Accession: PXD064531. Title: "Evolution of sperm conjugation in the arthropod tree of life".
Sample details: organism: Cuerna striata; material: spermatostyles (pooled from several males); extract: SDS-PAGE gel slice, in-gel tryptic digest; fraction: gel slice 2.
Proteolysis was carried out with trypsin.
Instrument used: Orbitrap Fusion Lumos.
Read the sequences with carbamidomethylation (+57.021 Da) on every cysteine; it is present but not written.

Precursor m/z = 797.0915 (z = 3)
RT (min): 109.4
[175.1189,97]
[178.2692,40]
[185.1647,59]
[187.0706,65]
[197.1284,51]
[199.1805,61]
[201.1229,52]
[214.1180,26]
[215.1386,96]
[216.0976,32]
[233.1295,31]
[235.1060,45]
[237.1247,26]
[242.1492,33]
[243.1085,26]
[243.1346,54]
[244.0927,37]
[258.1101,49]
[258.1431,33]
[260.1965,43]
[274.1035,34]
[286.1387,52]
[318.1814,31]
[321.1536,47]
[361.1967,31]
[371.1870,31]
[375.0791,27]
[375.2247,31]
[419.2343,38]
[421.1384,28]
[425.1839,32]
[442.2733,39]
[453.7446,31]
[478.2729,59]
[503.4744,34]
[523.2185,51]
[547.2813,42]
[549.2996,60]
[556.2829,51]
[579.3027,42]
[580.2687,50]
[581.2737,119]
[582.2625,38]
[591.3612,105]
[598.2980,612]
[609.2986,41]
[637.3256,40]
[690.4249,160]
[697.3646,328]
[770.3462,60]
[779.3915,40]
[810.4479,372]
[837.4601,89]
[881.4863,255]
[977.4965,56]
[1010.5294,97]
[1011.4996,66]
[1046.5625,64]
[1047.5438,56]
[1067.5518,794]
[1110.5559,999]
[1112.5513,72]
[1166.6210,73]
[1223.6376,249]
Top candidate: VLQHLVM(+15.99)SADLVGEALVPYYR 99%
Modified residues: oxidation on M7 | Chemical formula: C109H173N27O31S | Calculated mass: 2388.2512 Da | Explained intensity: 75% | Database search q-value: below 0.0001 | Measured neutral mass: 2388.253 Da
Ion assignments:
[175.1189,97] y1
[178.2692,40] unassigned
[185.1647,59] a2
[187.0706,65] internal AD
[197.1284,51] internal VP
[199.1805,61] unassigned
[201.1229,52] unassigned
[214.1180,26] unassigned
[215.1386,96] unassigned
[216.0976,32] unassigned
[233.1295,31] unassigned
[235.1060,45] unassigned
[237.1247,26] unassigned
[242.1492,33] internal LQ
[243.1085,26] unassigned
[243.1346,54] unassigned
[244.0927,37] unassigned
[258.1101,49] internal GEA
[258.1431,33] unassigned
[260.1965,43] unassigned
[274.1035,34] internal SAD
[286.1387,52] internal VGE
[318.1814,31] unassigned
[321.1536,47] y2-NH3
[361.1967,31] unassigned
[371.1870,31] unassigned
[375.0791,27] unassigned
[375.2247,31] unassigned
[419.2343,38] b7²⁺
[421.1384,28] internal M(+15.99)SAD
[425.1839,32] unassigned
[442.2733,39] unassigned
[453.7446,31] b8-H2O²⁺
[478.2729,59] b4
[503.4744,34] unassigned
[523.2185,51] unassigned
[547.2813,42] unassigned
[549.2996,60] unassigned
[556.2829,51] unassigned
[579.3027,42] unassigned
[580.2687,50] unassigned
[581.2737,119] y4-NH3
[582.2625,38] unassigned
[591.3612,105] b5
[598.2980,612] y4
[609.2986,41] unassigned
[637.3256,40] unassigned
[690.4249,160] b6
[697.3646,328] y5
[770.3462,60] unassigned
[779.3915,40] unassigned
[810.4479,372] y6
[837.4601,89] b7
[881.4863,255] y7
[977.4965,56] unassigned
[1010.5294,97] y8
[1011.4996,66] unassigned
[1046.5625,64] b10-CH4SO
[1047.5438,56] unassigned
[1067.5518,794] y9
[1110.5559,999] b10
[1112.5513,72] unassigned
[1166.6210,73] y10
[1223.6376,249] b11